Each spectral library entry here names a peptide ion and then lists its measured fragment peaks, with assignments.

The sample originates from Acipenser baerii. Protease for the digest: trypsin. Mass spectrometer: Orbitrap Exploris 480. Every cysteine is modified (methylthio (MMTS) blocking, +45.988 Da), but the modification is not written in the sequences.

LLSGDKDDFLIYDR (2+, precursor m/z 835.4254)
110.071|0.06
120.081|0.03 [F immonium]
129.099|0.17
130.079|0.04
136.076|0.04 [Y immonium]
147.110|0.08
175.119|0.13 [y1]
187.137|0.06
199.177|0.19 [a2]
215.120|0.06
227.167|0.09
244.099|0.10
343.161|0.12
453.206|0.10 [y3]
495.204|0.03
566.294|0.07 [y4]
679.348|0.07
695.317|0.03
824.371|0.04
878.399|0.04
907.404|0.04
941.470|0.10 [y7]
971.402|0.05
991.475|0.05 [b9]
1056.500|0.20 [y8]
1150.527|0.11
1157.495|0.04
1184.598|0.16 [y9]
1214.521|0.18
1263.608|0.05
1299.631|0.05 [y10]
1327.606|0.06
1356.638|0.10 [y11]
1419.754|0.03
1425.658|0.07 [y12-H2O]
1443.676|0.72 [y12]
1556.760|0.21 [y13]
1634.831|0.04
1651.864|0.19
1669.847|1.00 [parent]
Est. probability: 99%

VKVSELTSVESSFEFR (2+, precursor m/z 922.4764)
110.071|0.16
120.081|0.28 [F immonium]
129.101|1.00
136.076|0.22
147.113|0.08
157.123|0.07
159.105|0.11
175.117|0.16 [y1]
177.103|0.07
183.149|0.08
185.120|0.12
187.109|0.08 [internal VS]
228.170|0.29 [b2]
240.127|0.07
254.151|0.07
256.165|0.21
265.119|0.09
272.162|0.08
298.151|0.07
309.229|0.09 [b3-H2O]
322.186|0.16 [y2]
327.239|0.20 [b3]
343.197|0.08
375.181|0.10
472.242|0.06
543.314|0.09 [b5]
656.399|0.09 [b6]
685.338|0.06
772.363|0.25 [y6]
901.409|0.32 [y7]
1000.477|0.22 [y8]
1087.507|0.52 [y9]
1188.552|0.89 [y10]
1301.639|0.53 [y11]
1353.618|0.08
1430.683|0.27 [y12]
1500.691|0.11 [y13-NH3]
1517.712|0.99 [y13]
1616.781|0.59 [y14]
1629.730|0.18
Est. probability: 99%